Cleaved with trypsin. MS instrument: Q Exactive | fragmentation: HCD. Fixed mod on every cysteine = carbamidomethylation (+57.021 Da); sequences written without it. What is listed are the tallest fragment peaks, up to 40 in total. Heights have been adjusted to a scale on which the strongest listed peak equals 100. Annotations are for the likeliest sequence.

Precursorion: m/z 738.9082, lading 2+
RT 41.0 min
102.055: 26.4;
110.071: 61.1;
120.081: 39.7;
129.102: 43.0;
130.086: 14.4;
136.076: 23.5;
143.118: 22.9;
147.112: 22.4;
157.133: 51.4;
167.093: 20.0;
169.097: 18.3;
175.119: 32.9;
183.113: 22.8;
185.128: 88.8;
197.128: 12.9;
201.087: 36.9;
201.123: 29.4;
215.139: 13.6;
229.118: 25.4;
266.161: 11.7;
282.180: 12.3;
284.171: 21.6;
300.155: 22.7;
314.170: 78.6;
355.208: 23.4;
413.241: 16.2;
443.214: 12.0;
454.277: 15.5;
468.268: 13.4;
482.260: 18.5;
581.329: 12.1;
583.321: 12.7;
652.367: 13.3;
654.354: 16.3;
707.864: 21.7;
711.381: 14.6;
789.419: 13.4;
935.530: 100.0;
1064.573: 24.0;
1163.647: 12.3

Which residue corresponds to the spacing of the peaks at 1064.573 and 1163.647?
The distance between the peaks is 99.074, which fits the residue mass of valine (V), 99.068.

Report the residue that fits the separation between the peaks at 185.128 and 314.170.
The separation is 129.042, consistent with glutamate (E) at residue mass 129.043.

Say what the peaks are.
[(147.112, "y1"), (284.171, "y2"), (355.208, "y3"), (454.277, "y4"), (583.321, "y5"), (654.354, "y6"), (935.530, "y9"), (468.268, "y9^2"), (1064.573, "y10"), (1163.647, "y11"), (185.128, "b2"), (314.170, "b3"), (413.241, "b4"), (129.102, "y1-H2O"), (130.086, "y1-NH3"), (266.161, "y2-H2O"), (157.133, "a2"), (169.097, "internal-PA"), (201.087, "internal-AE"), (201.123, "internal-EV-CO"), (229.118, "internal-EV"), (282.180, "internal-PAL"), (300.155, "internal-AEV"), (482.260, "internal-PALAE"), (581.329, "internal-PALAEV"), (102.055, "immonium E"), (110.071, "immonium H")]

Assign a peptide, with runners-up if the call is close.
LAEVEPALAEVAHK
Chance of being right: 99%
Close rivals: none

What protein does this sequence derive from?
D-amino acid dehydrogenase (dadA, P0A6J7), residues 172 to 185.

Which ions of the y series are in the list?
y1, y2, y3, y4, y5, y6, y9, y10 and y11.